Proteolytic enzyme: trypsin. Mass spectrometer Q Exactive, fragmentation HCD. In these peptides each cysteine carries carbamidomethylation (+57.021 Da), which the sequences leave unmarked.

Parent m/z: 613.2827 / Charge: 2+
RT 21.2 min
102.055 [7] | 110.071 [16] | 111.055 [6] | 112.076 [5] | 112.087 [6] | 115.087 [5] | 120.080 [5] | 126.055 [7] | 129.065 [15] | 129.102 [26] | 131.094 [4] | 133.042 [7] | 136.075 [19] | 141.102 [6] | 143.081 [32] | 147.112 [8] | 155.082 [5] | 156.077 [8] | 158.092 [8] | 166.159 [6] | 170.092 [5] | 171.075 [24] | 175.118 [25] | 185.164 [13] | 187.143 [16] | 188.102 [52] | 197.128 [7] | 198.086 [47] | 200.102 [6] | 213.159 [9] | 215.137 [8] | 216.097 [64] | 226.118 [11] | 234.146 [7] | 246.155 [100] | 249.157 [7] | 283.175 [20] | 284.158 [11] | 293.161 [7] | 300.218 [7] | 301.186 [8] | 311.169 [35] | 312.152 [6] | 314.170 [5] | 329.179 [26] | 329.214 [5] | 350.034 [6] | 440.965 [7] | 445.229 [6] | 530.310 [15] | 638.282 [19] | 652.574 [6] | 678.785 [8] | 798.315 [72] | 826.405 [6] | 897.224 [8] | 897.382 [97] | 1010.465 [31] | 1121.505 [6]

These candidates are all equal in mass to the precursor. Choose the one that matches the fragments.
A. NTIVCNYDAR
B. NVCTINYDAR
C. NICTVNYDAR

Option A.

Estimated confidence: firm, 99%
Peak assignments:
Imm-R-NH3	112.087
Imm-C(cam)	133.042
Imm-Y	136.075
y1-NH3	158.092
y1	175.118
internal IV-CO	185.164
internal TI-CO	187.143
a2	188.102
internal TI-H2O	197.128
b2-H2O	198.086
internal IV	213.159
internal TI	215.137
b2	216.097
y2	246.155
a3	301.186
b3-H2O	311.169
b3-NH3	312.152
b3	329.179
y5	638.282
y6	798.315
y7	897.382
y8	1010.465